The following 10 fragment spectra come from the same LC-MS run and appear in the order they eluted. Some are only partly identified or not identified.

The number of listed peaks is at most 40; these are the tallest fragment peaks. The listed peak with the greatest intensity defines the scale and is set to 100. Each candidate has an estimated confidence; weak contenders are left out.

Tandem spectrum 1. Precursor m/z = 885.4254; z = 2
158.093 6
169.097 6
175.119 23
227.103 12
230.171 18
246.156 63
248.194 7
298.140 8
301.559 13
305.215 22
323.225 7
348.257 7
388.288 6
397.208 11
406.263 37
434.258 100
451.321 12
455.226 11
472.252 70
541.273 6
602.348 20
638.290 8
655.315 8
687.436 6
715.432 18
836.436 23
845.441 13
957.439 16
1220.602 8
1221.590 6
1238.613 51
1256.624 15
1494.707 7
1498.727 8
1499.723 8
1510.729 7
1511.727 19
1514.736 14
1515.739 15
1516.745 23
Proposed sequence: (tmtpro)-EPAISSQNS(ph)PEAR
Chance of being right: 98%
Protein: Transcription elongation factor A protein 1 (Tcea1, P10711)
Residues whose order the peaks leave open: P2-A3, S5-S9, P10-E11
Fragment ions:
| m/z | ion |
|---|---|
| 158.093 | y1-NH3 |
| 169.097 | int(PA) |
| 175.119 | y1 |
| 227.103 | int(PE) |
| 246.156 | y2 |
| 298.140 | int(PEA) |
| 305.215 | whole tag |
| 406.263 | a1 |
| 434.258 | b1 |
| 455.226 | y4-NH3 |
| 472.252 | y4 |
| 541.273 | y5-H3PO4 |
| 602.348 | b3 |
| 655.315 | y6-H3PO4 |
| 687.436 | a4 |
| 715.432 | b4 |
| 836.436 | parent-H3PO4++ |
| 957.439 | y9-H3PO4 |
| 1238.613 | y12-H3PO4 |

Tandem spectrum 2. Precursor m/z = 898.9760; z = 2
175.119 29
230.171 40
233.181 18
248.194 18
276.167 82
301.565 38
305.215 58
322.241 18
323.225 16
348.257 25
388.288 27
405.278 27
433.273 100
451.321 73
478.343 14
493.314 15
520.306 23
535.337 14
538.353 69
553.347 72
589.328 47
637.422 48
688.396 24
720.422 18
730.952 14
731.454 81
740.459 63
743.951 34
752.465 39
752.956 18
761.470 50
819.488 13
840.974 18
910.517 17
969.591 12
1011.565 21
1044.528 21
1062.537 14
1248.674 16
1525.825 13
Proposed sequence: (tmtpro)-QSS(ph)VTGTDVSK(tmtpro)
Chance of being right: 90%
Protein: Rho GTPase-activating protein 20 (Arhgap20, Q6IFT4)
Residues whose order the peaks leave open: S3-V4, G6-D8
Fragment ions:
| m/z | ion |
|---|---|
| 305.215 | whole tag |
| 405.278 | a1 |
| 433.273 | b1 |
| 451.321 | y1 |
| 520.306 | b2 |
| 538.353 | y2 |
| 589.328 | b3-H3PO4 |
| 637.422 | y3 |
| 688.396 | b4-H3PO4 |
| 910.517 | y6 |
| 1011.565 | y7 |
| 1062.537 | b8-H3PO4 |

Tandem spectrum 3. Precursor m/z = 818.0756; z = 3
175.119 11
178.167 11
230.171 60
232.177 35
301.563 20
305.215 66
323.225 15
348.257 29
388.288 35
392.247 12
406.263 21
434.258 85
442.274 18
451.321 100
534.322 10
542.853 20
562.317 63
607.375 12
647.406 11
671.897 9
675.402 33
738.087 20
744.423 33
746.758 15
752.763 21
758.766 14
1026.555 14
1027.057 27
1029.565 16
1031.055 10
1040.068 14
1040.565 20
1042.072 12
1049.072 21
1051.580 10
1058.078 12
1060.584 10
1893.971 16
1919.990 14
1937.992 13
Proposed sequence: (tmtpro)-EQLS(ph)TS(ph)EENSK(tmtpro)K(tmtpro)
Chance of being right: 60%
Not ruled out: (tmtpro)-EQLST(ph)S(ph)EENSK(tmtpro)K(tmtpro) [20%]; (tmtpro)-EQLS(ph)T(ph)SEENSK(tmtpro)K(tmtpro) [20%]
The peaks do not settle the modification site.
Protein: Alpha-S2-casein (CSN1S2, P02663)
Fragment ions for the leading candidate:
| m/z | ion |
|---|---|
| 305.215 | whole tag |
| 406.263 | a1 |
| 434.258 | b1 |
| 451.321 | y1 |
| 534.322 | a2 |
| 542.853 | y4++ |
| 562.317 | b2 |
| 607.375 | y5++ |
| 647.406 | a3 |
| 671.897 | y6++ |
| 675.402 | b3 |
| 744.423 | b4-H3PO4 |

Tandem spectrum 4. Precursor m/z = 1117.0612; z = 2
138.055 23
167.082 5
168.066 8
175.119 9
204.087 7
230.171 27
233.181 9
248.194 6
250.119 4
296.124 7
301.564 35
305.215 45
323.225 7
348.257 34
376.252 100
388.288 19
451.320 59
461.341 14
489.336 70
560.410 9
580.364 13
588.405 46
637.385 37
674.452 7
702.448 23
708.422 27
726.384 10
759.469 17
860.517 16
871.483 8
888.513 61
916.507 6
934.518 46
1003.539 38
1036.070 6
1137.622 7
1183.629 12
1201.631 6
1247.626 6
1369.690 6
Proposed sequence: (tmtpro)-ALVNGEPM(ox)S(ph)PEAGEK(tmtpro)
Chance of being right: 99%
Protein: Serine/threonine-protein kinase LMTK3 (Lmtk3, Q5XJV6)
Residues whose order the peaks leave open: P7-S9, P10-E11
Fragment ions:
| m/z | ion |
|---|---|
| 305.215 | whole tag |
| 348.257 | a1 |
| 376.252 | b1 |
| 451.320 | y1 |
| 461.341 | a2 |
| 489.336 | b2 |
| 560.410 | a3 |
| 580.364 | y2 |
| 588.405 | b3 |
| 637.385 | y3 |
| 674.452 | a4 |
| 702.448 | b4 |
| 708.422 | y4 |
| 759.469 | b5 |
| 860.517 | a6 |
| 871.483 | b6-NH3 |
| 888.513 | b6 |
| 916.507 | y6-H2O |
| 934.518 | y6 |
| 1003.539 | y7-H3PO4 |
| 1201.631 | b9-H3PO4 |
| 1247.626 | y9-H3PO4 |

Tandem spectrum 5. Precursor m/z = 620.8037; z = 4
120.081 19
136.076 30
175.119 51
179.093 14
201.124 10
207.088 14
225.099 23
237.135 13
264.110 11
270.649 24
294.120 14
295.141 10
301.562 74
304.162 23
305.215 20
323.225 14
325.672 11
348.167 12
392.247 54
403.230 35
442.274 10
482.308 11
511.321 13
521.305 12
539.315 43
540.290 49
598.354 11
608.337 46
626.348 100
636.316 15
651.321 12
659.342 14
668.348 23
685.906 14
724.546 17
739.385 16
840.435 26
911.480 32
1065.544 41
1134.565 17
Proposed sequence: (tmtpro)-SFSLGDLSHS(ph)PQTAQHVER
Chance of being right: 98%
Protein: Coiled-coil domain-containing protein 177 (Ccdc177, Q3UHB8)
Residues whose order the peaks leave open: L4-D6, L7-S10, P11-Q12
Fragment ions:
| m/z | ion |
|---|---|
| 120.081 | imm(F) |
| 175.119 | y1 |
| 201.124 | int(SL) |
| 207.088 | int(SH-H2O) |
| 225.099 | int(SH) |
| 237.135 | int(HV) |
| 270.649 | y4++ |
| 304.162 | y2 |
| 305.215 | whole tag |
| 325.672 | y5-H2O++ |
| 392.247 | b1 |
| 403.230 | y3 |
| 511.321 | a2 |
| 521.305 | b2-H2O |
| 539.315 | b2 |
| 540.290 | y4 |
| 598.354 | a3 |
| 608.337 | b3-H2O |
| 626.348 | b3 |
| 636.316 | y11-H3PO4++ |
| 651.321 | y5-NH3 |
| 659.342 | b10-H3PO4++ |
| 668.348 | y5 |
| 739.385 | y6 |
| 840.435 | y7 |
| 911.480 | b6 |
| 1065.544 | y9 |
| 1134.565 | y10-H3PO4 |

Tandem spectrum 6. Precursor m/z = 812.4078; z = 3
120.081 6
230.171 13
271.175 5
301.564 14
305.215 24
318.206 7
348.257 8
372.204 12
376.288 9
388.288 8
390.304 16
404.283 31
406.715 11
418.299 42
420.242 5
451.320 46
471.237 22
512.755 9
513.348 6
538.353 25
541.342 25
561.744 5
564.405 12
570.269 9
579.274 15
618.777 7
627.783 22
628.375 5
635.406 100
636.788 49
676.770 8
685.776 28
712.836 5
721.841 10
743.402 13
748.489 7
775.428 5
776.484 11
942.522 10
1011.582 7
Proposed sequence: (tmtpro)-VHSDS(ph)ETDDIGFIPSK(tmtpro)
Chance of being right: 99%
Protein: Disks large homolog 4 (Dlg4, Q62108)
Residues whose order the peaks leave open: S5-D9, I10-F12
Fragment ions:
| m/z | ion |
|---|---|
| 120.081 | imm(F) |
| 271.175 | b2++ |
| 305.215 | whole tag |
| 318.206 | y3++ |
| 372.204 | b4++ |
| 376.288 | a1 |
| 404.283 | b1 |
| 406.715 | b5-H3PO4++ |
| 451.320 | y1 |
| 471.237 | b6-H3PO4++ |
| 513.348 | a2 |
| 538.353 | y2 |
| 541.342 | b2 |
| 561.744 | b7-H2O++ |
| 579.274 | b8-H3PO4++ |
| 628.375 | b3 |
| 635.406 | y3 |
| 636.788 | b9-H3PO4++ |
| 676.770 | b9-H2O++ |
| 685.776 | b9++ |
| 721.841 | b11-H3PO4++ |
| 743.402 | b4 |
| 748.489 | y4 |

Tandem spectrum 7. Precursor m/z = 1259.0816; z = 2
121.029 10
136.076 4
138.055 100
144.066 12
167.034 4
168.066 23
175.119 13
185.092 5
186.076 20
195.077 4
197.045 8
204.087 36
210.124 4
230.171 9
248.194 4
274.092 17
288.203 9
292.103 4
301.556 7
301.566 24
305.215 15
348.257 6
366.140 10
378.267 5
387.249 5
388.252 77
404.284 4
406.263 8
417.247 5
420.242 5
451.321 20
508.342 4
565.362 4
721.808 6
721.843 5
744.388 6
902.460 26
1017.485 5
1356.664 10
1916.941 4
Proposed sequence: (tmtpro)-TPPS(ph)NLS(ph)PIEDASPTEELR
Chance of being right: 50%
Not ruled out: (tmtpro)-T(ph)PPSNLS(ph)PIEDASPTEELR [35%]; (tmtpro)-T(ph)PPS(ph)NLSPIEDASPTEELR [5%]
The peaks do not settle the modification site.
Fragment ions for the leading candidate:
| m/z | ion |
|---|---|
| 175.119 | y1 |
| 288.203 | y2 |
| 305.215 | whole tag |
| 378.267 | a1 |
| 406.263 | b1 |
| 417.247 | y3 |
| 744.388 | y6 |
| 902.460 | y8 |
| 1017.485 | y9 |
| 1356.664 | y12 |

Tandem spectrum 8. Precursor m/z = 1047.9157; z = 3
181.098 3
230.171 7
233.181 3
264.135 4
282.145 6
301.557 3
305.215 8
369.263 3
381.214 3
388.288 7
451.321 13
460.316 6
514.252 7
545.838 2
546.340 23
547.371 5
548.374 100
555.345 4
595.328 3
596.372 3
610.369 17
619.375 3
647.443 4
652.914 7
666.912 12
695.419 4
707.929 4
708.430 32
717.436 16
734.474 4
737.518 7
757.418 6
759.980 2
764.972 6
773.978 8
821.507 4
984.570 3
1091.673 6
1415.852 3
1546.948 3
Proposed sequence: (tmtpro)-K(tmtpro)LS(ph)GDQITLPTTVDYSSVPK(tmtpro)
Chance of being right: 99%
Protein: Receptor-binding cancer antigen expressed on SiSo cells (Ebag9, Q9D0V7)
Residues whose order the peaks leave open: L2-D5, Q6-D14
Fragment ions:
| m/z | ion |
|---|---|
| 305.215 | whole tag |
| 369.263 | b1++ |
| 451.321 | y1 |
| 460.316 | b3-H3PO4++ |
| 514.252 | int(PTTVD) |
| 546.340 | b5-H3PO4++ |
| 548.374 | y2 |
| 595.328 | b5++ |
| 610.369 | b6-H3PO4++ |
| 647.443 | y3 |
| 666.912 | b7-H3PO4++ |
| 734.474 | y4 |
| 737.518 | b1 |
| 757.418 | b8-H2O++ |
| 773.978 | b9-H3PO4++ |
| 821.507 | y5 |
| 984.570 | y6 |
| 1091.673 | b5-H3PO4 |
| 1546.948 | b9-H3PO4 |

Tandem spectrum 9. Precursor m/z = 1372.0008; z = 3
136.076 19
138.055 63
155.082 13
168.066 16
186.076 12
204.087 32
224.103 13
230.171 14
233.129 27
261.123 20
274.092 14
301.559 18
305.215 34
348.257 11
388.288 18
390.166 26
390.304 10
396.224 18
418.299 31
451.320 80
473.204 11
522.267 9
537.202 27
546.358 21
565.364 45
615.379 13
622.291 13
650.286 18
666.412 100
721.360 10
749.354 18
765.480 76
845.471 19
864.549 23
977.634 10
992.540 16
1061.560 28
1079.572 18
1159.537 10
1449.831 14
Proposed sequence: (tmtpro)-LQS(ph)TEFSPSGSEAGS(ph)PGLQIYPYEM(ox)LVVTNK(tmtpro)
Chance of being right: 40%
Not ruled out: (tmtpro)-LQST(ph)EFSPSGSEAGS(ph)PGLQIYPYEM(ox)LVVTNK(tmtpro) [10%]; (tmtpro)-LQS(ph)TEFSPS(ph)GSEAGSPGLQIYPYEM(ox)LVVTNK(tmtpro) [10%]; (tmtpro)-LQS(ph)TEFSPSGS(ph)EAGSPGLQIYPYEM(ox)LVVTNK(tmtpro) [10%]
The peaks do not settle the modification site.
Fragment ions for the leading candidate:
| m/z | ion |
|---|---|
| 136.076 | imm(Y) |
| 155.082 | int(PG) |
| 233.129 | int(YP-CO) |
| 261.123 | int(YP) |
| 305.215 | whole tag |
| 390.166 | int(PYE) |
| 390.304 | a1 |
| 396.224 | int(PGLQ) |
| 418.299 | b1 |
| 451.320 | y1 |
| 537.202 | int(PYEM(ox)) |
| 546.358 | b2 |
| 565.364 | y2 |
| 615.379 | b3-H3PO4 |
| 650.286 | int(PYEM(ox)L) |
| 666.412 | y3 |
| 749.354 | int(PYEM(ox)LV) |
| 765.480 | y4 |
| 845.471 | b5-H3PO4 |
| 864.549 | y5 |
| 977.634 | y6 |
| 992.540 | b6-H3PO4 |
| 1079.572 | b7-H3PO4 |
| 1159.537 | b7-H2O |
| 1449.831 | y10-CH4SO |

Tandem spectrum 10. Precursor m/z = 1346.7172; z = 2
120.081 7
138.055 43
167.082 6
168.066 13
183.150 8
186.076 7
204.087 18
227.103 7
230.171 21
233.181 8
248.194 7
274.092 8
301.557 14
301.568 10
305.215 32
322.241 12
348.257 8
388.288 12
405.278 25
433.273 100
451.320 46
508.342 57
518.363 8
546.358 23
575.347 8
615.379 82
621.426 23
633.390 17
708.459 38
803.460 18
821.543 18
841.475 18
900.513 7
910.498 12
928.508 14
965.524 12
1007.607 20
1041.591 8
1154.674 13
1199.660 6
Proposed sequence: (tmtpro)-QLS(ph)PESLGTLQFGELSLGK(tmtpro)
Chance of being right: 65%
Not ruled out: (tmtpro)-QLSPES(ph)LGTLQFGELSLGK(tmtpro) [20%]
The peaks do not settle the modification site.
Protein: Microtubule-associated protein 1A (Map1a, Q9QYR6)
Fragment ions for the leading candidate:
| m/z | ion |
|---|---|
| 120.081 | imm(F) |
| 227.103 | int(PE) |
| 305.215 | whole tag |
| 405.278 | a1 |
| 433.273 | b1 |
| 451.320 | y1 |
| 508.342 | y2 |
| 518.363 | a2 |
| 546.358 | b2 |
| 615.379 | b3-H3PO4 |
| 621.426 | y3 |
| 708.459 | y4 |
| 821.543 | y5 |
| 841.475 | b5-H3PO4 |
| 928.508 | b6-H3PO4 |
| 1007.607 | y7 |
| 1041.591 | b7-H3PO4 |
| 1154.674 | y8 |
| 1199.660 | b9-H3PO4 |

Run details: Sampled organism(s): Mus musculus. Brains lysed, digested, labeled with 16 TMT tags and pooled; basic pH RP fractionation, 95% phosphopeptide enrichment and 5% whole proteome; nano-LC 2.5 h (proteome) or 4 h (phospho) gradient on Q Exactive HF. Conditions of this sample: material: brain. Proteolysis: trypsin. The instrument in this experiment was Q Exactive HF; ions were fragmented by HCD.